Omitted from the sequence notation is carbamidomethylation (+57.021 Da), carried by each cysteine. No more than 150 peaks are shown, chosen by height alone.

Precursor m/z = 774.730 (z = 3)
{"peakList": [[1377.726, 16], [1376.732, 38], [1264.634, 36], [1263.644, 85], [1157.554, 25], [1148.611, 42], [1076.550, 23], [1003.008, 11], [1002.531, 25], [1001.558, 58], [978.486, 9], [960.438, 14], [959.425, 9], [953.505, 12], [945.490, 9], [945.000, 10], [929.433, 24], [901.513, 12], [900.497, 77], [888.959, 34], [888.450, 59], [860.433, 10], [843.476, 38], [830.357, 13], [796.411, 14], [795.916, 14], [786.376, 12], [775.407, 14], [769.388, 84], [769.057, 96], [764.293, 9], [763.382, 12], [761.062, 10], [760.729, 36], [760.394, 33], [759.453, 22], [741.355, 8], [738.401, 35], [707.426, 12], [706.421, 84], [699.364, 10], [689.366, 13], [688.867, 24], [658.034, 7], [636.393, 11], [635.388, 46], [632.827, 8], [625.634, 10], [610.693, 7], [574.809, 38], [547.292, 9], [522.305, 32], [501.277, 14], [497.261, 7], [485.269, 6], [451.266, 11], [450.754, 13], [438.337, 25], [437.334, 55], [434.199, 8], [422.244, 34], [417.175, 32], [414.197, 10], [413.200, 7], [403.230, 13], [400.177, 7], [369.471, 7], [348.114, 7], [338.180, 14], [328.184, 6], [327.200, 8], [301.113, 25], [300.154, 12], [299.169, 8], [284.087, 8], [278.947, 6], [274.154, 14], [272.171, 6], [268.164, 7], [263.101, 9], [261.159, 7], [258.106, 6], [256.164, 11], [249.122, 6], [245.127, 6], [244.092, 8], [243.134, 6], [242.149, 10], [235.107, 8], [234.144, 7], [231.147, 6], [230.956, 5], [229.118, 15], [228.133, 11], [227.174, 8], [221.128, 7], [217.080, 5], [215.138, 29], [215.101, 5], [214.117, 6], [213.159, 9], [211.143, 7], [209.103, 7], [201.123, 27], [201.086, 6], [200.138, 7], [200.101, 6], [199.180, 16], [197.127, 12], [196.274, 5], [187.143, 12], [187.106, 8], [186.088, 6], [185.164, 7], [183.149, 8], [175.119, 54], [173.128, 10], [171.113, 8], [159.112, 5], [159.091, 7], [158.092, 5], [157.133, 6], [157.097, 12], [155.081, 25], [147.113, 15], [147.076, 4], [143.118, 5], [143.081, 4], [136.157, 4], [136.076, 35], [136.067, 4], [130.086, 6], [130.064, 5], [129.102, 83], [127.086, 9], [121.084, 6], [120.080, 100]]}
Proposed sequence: [Carbamyl]-KFDLGQDVIDFTGHALALYR
Posterior probability: 99%
Modifications: carbamylation on the N-terminus; Molecular formula: C106H160N28O31; Theoretical neutral mass: 2321.1804 Da; Matched intensity: 63%; Precursor neutral mass: 2321.168 Da
Peaks accounted for:
120.080  imm F
769.057  prec-NH3^3
1263.644  y11
706.421  y6
769.388  prec-NH3^3 iso1
900.497  y8
888.450  y16^2
1001.558  y9
175.119  y1
635.388  y5
1148.611  y10
574.809  y10^2
1376.732  y12
843.476  y7
136.076  imm Y
738.401  y13^2
888.959  y16^2 iso1
422.244  y7^2
522.305  y4
417.175  b3-NH3
201.123  int(DL-CO)
301.113  int(GQD)
1002.531  y18^2
1157.554  b10-NH3
688.867  y12^2
929.433  b8-NH3
1377.726  y12 iso1
229.118  int(DL)
501.277  y9^2
795.916  y14^2
338.180  y2
796.411  y14^2 iso1
689.366  y12^2 iso1
450.754  y8^2
830.357  b7-NH3
707.426  y6 iso1
451.266  y3
636.393  y5 iso1
256.164  int(ALA)
414.197  int(DLGQ)
945.000  y17^2
213.159  int(VI)
547.292  b4
263.101  int(FD)
235.107  int(FD-CO)
244.092  int(QD)
299.169  int(LGQ)
187.106  int(DV-CO)
171.113  int(LG)
434.199  b3
185.164  int(VI-CO)
221.128  int(FT-CO)
209.103  int(HA)
328.184  int(DVI)
249.122  int(FT)
121.084  imm F iso1
186.088  int(GQ)
143.118  int(LG-CO)
215.101  int(DV)
158.092  y1-NH3

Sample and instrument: The sample was obtained from Homo sapiens. Sample conditions: run type: fraction series; strain: HEK293; material: cells; dose: 1 mg peptide; fraction: 02. Proteins were subjected to digestion with trypsin. Fragmentation was done with HCD.